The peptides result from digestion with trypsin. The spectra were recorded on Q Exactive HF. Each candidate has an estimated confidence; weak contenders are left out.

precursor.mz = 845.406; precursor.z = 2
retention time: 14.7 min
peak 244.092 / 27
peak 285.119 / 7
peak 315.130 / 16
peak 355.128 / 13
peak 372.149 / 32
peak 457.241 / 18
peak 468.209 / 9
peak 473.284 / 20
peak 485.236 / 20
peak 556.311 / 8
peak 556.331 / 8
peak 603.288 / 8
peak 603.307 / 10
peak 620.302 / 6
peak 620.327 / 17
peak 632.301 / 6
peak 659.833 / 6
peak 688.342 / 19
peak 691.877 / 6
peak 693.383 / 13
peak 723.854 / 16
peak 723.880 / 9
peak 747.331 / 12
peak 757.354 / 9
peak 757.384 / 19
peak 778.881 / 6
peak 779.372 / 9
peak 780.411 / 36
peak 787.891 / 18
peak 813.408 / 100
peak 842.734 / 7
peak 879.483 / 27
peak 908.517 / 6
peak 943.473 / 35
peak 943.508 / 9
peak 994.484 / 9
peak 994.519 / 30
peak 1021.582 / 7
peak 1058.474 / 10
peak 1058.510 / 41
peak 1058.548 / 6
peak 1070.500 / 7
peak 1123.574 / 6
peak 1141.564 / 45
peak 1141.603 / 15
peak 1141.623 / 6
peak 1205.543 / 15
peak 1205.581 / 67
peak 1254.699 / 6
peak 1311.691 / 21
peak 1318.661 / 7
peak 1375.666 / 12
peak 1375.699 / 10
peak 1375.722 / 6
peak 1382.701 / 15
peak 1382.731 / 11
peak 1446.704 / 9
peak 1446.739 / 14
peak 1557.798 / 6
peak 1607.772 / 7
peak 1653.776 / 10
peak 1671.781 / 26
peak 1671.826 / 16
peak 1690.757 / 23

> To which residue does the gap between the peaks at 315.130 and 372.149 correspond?
The gap amounts to 57.019; the matching residue is glycine (G) at residue mass 57.021.

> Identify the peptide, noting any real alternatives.
DQAGLFDVSHM(+15.99)GQIR - 99%

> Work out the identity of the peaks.
244.092: b2+
315.130: b3+
355.128: b4-NH3+
372.149: b4+
457.241: a5+
468.209: b5-NH3+
473.284: y4+
485.236: b5+
603.288: y10++
620.327: y5+
632.301: b6+
659.833: y11++
688.342: y12++
693.383: y6-CH4SO+
723.854: y13++
747.331: b7+
757.384: y6+
778.881: y14-H2O++
779.372: y14-NH3++
780.411: y7-CH4SO+
787.891: y14++
813.408: parent-CH4SO++
879.483: y8-CH4SO+
943.473: y8+
1058.510: y9+
1070.500: b10+
1205.581: y10+
1318.661: y11+
1375.666: y12+
1446.704: y13+